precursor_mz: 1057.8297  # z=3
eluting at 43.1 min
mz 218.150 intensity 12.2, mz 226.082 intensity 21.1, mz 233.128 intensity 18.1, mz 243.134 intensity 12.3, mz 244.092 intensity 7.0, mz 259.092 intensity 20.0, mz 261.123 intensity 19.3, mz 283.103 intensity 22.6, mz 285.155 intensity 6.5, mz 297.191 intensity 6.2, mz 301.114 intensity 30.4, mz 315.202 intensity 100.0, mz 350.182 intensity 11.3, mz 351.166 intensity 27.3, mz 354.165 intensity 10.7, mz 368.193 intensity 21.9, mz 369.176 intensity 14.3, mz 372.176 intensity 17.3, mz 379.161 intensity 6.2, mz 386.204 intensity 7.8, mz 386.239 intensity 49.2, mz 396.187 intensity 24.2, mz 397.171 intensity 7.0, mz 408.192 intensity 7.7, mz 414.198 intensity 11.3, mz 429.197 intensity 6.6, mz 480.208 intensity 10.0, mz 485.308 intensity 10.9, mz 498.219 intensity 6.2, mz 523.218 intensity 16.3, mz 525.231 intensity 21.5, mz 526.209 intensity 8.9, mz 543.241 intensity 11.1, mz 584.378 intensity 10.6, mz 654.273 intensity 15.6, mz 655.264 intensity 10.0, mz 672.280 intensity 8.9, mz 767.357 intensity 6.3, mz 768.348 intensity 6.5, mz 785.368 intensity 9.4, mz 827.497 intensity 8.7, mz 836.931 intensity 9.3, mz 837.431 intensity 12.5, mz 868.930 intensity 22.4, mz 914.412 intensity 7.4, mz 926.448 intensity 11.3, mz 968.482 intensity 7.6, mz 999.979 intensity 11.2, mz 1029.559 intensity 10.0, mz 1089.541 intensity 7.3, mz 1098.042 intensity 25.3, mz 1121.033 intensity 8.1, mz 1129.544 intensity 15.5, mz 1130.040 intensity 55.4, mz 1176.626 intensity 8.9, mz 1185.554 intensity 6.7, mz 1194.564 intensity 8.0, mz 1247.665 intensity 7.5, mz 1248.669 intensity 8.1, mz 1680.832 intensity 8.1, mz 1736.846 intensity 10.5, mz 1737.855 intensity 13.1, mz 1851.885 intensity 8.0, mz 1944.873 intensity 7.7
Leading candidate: ENGLEELEPYFNGPTSM[+15.9949]AFSDKDVVAPAK
ID confidence: 0.99
Next best: none in contention
Elemental formula: C140H211N33O49S; Monoisotopic mass: 3170.4754 Da; Precursor mass error: -2.6 ppm; Protein: Large ribosomal subunit protein uL10 (rplJ, A3DIZ2); Residues: 68-96; Taxon: Acetivibrio thermocellus; Neutral mass: 3170.467 Da; Order not fixed by the main ion series: E1-N2, P9-N12, G13-M17, S20-D21, K22-D23, A28-K29
Interpreted peaks: {"y2": 218.150, "y3": 315.202, "y4": 386.239, "y5": 485.308, "y6": 584.378, "y8": 827.497, "y10": 1029.559, "y11": 1176.626, "y12": 1247.665, "y17": 1736.846, "y17++": 868.930, "y21++": 1129.544, "b2": 244.092, "b3": 301.114, "b4": 414.198, "b5": 543.241, "b6": 672.280, "b7": 785.368, "b8": 914.412, "y3-H2O": 297.191, "y17-CH4SO++": 836.931, "y21-NH3++": 1121.033, "y22-NH3++": 1185.554, "b2-H2O": 226.082, "b3-H2O": 283.103, "b4-H2O": 396.187, "b4-NH3": 397.171, "b5-H2O": 525.231, "b5-NH3": 526.209, "b6-H2O": 654.273, "b7-H2O": 767.357, "b7-NH3": 768.348, "a4": 386.204, "internal PY-CO": 233.128, "internal LE": 243.134, "internal EE": 259.092, "internal PY": 261.123, "internal NGL": 285.155, "internal LEE-H2O": 354.165, "internal LEE": 372.176, "internal PYF": 408.192, "internal GLEE": 429.197, "y17-CH4SO++ isotope": 837.431, "y12 isotope": 1248.669, "y17 isotope": 1737.855}

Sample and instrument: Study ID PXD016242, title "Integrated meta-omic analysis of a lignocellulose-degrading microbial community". Cells separated from substrate by centrifugation, bead-beating lysis, SDS-PAGE with each lane cut into 16 slices, in-gel trypsin digestion, C18 desalting; nanoLC-MS/MS on Q Exactive, 90 min gradient, data-dependent top-10, label-free quantification. Experimental condition: organism: SEM1b microbial consortium (Ruminiclostridium thermocellum, Coprothermobacter proteolyticus, Methanothermobacter thermautotrophicus and others); material: cells from culture; medium: spruce cellulose medium; time: 13 h. Proteins were cut into peptides with trypsin. Fragmentation: HCD; instrument: Q Exactive.